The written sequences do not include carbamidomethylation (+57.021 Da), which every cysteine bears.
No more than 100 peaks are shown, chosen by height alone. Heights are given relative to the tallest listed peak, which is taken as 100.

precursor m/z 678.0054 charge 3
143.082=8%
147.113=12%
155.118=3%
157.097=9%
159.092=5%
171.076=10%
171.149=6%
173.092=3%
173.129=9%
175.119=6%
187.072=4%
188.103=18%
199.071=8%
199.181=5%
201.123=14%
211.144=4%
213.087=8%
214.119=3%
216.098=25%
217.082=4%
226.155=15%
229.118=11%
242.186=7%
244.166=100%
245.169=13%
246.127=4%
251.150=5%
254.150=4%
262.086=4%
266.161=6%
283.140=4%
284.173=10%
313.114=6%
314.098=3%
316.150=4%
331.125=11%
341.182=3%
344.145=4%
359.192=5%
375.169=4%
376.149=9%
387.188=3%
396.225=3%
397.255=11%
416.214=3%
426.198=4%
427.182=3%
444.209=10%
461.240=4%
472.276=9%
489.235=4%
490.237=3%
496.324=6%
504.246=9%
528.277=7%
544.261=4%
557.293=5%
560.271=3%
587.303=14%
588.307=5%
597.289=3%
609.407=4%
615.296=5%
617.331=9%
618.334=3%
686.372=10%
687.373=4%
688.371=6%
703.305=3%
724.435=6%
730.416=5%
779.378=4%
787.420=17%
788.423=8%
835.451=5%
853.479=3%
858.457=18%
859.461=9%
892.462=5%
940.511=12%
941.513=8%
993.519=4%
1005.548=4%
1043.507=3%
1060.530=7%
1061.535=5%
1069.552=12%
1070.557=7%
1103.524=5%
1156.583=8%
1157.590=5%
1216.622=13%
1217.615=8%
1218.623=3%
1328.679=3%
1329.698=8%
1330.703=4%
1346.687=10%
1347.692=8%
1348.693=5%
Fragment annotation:
147.113	y1
284.173	y2
397.255	y3
496.324	y4
609.407	y5
724.435	y6
853.479	y7
940.511	y8
1069.552	y9
1216.622	y10
1329.698	y11
157.097	b2
703.305	b7
266.161	y2-H2O
941.513	y8 13C
1070.557	y9 13C
1217.615	y10 13C
1218.623	y10 13C2
1330.703	y11 13C
Peptide call: VGVGETCLFESEDLVLHK
ID confidence: very strong
Mods: only the fixed ones
Chemical formula: C89H142N22O30S
Theoretical neutral mass: 2030.9983 Da
Bond coverage: 12 of 17
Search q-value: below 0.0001
Order not shown by the fragments: V1-G2, V3-C7
Looks chimeric with: NTDILKPDYLATVDIDPK [z=3] - b2 216.098, y2 244.166, b3 331.125, y3 359.192, b4 444.209, y4 472.276, b5 557.293, y5 587.303, y6 686.372, y7 787.420, y8 858.457, b9 1060.530, y12 1346.687

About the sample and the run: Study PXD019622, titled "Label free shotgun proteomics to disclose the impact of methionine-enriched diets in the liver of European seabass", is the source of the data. Derived from Dicentrarchus labrax. Experimental condition: material: liver; time: 85 days of feeding. Protease: trypsin. For these measurements the instrument was Q Exactive.